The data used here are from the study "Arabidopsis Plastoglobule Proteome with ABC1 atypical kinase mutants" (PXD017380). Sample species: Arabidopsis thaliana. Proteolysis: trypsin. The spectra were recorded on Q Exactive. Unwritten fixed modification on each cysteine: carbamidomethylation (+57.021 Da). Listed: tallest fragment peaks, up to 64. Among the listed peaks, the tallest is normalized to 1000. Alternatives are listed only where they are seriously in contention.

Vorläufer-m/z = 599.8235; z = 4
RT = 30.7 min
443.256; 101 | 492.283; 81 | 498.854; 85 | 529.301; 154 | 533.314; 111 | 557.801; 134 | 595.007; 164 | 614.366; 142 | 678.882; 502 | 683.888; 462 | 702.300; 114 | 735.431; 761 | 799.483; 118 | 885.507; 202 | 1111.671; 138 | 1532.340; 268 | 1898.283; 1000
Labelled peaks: 529.301 -> y5; 885.507 -> y8; 443.256 -> y8 2+; 683.888 -> y13 2+; 702.300 -> b6
Candidate peptides:
- MSQHFASLKPGDVLEVKGPVEK (60%)
Observed mass: 2395.265 Da